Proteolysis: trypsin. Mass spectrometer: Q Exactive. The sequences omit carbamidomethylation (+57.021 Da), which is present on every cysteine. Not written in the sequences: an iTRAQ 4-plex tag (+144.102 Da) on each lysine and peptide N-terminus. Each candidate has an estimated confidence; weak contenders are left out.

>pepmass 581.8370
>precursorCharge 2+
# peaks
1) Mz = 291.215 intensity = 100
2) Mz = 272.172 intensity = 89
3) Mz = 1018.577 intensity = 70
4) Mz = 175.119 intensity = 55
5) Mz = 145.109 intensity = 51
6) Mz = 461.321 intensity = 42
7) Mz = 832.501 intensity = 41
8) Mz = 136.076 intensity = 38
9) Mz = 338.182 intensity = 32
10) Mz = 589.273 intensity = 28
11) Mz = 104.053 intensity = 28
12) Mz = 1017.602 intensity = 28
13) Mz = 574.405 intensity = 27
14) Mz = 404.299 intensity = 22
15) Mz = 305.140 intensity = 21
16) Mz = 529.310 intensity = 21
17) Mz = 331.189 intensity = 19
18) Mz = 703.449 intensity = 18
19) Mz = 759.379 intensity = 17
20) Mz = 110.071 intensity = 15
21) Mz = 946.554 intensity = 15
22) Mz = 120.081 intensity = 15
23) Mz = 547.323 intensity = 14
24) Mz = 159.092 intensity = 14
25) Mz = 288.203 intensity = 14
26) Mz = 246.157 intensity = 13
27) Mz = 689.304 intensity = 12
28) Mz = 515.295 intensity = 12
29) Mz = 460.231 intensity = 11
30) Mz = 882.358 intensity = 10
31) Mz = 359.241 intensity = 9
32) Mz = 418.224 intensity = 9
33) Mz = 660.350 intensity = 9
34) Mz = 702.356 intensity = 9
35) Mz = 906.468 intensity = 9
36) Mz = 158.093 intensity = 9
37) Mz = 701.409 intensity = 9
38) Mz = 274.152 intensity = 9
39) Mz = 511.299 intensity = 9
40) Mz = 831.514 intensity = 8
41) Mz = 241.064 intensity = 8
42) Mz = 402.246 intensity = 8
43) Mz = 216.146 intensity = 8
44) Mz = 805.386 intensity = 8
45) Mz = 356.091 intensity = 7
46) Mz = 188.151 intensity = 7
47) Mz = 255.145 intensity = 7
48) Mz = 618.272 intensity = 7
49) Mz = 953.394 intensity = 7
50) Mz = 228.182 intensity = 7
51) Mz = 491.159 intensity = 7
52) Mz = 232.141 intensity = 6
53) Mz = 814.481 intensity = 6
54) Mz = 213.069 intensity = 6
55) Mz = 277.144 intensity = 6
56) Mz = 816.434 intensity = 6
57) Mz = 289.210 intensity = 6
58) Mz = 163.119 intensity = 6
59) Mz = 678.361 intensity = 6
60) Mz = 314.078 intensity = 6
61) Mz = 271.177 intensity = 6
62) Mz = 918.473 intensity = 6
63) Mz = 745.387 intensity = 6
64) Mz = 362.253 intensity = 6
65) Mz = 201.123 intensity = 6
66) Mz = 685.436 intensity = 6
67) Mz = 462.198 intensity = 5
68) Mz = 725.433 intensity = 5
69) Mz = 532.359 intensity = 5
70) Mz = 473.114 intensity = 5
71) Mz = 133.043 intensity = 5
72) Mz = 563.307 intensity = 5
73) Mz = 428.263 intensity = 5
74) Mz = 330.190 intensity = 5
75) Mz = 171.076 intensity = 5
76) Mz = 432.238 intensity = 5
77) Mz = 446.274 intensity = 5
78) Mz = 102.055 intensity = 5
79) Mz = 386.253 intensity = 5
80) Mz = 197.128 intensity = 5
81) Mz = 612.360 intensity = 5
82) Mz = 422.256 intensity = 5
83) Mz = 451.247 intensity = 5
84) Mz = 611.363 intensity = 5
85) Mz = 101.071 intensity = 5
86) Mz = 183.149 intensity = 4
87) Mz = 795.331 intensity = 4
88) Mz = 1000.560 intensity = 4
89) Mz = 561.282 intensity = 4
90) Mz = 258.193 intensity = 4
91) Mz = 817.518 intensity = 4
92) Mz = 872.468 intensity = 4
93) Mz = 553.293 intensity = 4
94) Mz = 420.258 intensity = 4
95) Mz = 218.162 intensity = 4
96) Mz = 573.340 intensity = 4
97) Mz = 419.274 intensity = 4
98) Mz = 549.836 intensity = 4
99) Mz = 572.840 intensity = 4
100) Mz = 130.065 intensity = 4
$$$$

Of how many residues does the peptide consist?
Length: 7 residues.

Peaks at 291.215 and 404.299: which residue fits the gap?
Difference 113.084, in line with leucine or isoleucine (L/I) (residue mass 113.084).

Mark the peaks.
| m/z | ion |
|---|---|
| 291.22 | y_1 |
| 404.30 | y_2 |
| 461.32 | y_3 |
| 574.41 | y_4 |
| 703.45 | y_5 |
| 331.19 | b_1 |
| 460.23 | b_2 |
| 589.27 | b_3 |
| 702.36 | b_4 |
| 759.38 | b_5 |
| 872.47 | b_6 |
| 685.44 | y_5-H2O |
| 814.48 | y_6-H2O |
| 432.24 | a_2 |
| 561.28 | a_3 |
| 572.84 | precursor-H2O++ |
| 102.06 | E immonium |
| 159.09 | W immonium |
| 145.11 | whole tag |
| 573.34 | precursor-H2O++ isotope |

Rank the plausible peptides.
WEELGIK
How sure: 0.99

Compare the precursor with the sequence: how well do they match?
The computed m/z is 581.8391; the error is therefore -3.7 ppm.

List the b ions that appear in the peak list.
b1, b2, b3, b4, b5 and b6.

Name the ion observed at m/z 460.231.
The ion b_2 gives the peak at m/z 460.231; it corresponds to the first 2 residues (WE), charge 1+.

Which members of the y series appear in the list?
y1, y2, y3, y4 and y5.